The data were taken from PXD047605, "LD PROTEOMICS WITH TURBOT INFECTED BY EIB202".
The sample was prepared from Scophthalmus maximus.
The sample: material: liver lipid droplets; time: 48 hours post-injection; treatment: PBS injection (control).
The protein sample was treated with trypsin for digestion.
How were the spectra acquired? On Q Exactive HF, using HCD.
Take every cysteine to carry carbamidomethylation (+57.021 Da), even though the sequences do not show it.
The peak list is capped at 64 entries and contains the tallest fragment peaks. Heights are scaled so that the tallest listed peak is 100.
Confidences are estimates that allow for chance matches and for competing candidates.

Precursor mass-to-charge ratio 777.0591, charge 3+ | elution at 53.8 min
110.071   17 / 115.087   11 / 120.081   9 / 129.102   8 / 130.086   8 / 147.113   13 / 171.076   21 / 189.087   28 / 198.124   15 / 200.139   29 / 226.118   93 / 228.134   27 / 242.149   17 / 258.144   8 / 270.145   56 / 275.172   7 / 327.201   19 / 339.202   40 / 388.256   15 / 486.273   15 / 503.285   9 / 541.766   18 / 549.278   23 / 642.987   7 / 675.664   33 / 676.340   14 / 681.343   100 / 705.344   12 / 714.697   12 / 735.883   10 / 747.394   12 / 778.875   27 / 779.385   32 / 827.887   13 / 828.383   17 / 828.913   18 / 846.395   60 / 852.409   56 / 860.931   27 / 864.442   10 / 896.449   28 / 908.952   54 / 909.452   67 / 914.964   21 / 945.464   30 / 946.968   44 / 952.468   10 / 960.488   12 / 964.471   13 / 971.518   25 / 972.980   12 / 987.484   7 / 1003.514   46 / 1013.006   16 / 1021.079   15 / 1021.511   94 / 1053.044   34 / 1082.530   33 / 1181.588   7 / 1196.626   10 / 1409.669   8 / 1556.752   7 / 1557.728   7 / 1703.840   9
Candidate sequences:
#1 STVPQIFFNNVHVGGNDDLQK, very strong, 99%
Elemental formula: C103H157N29O33
Explained intensity: 64%
Bonds covered: 15 of 20
Neutral mass: 2328.155 Da
Fragment assignments: 110.071 imm(H), 120.081 imm(F), 129.102 y1-H2O, 130.086 y1-NH3, 147.113 y1, 171.076 b2-H2O, 189.087 b2, 198.124 internal PQ-CO, 226.118 internal PQ, 242.149 internal QI, 258.144 y2-NH3, 270.145 b3-H2O, 275.172 y2, 339.202 internal PQI, 388.256 y3, 486.273 internal PQIF, 503.285 y4, 541.766 y10 2+, 681.343 y18 3+, 705.344 y13 2+, 778.875 y14 2+, 828.383 y8-H2O, 846.395 y8, 852.409 y15 2+, 908.952 y16 2+, 909.452 y16 2+ iso1, 945.464 y9, 964.471 y17-NH3 2+, 972.980 y17 2+, 1013.006 y18-NH3 2+, 1021.511 y18 2+, 1082.530 y10, 1181.588 y11, 1409.669 y13, 1556.752 y14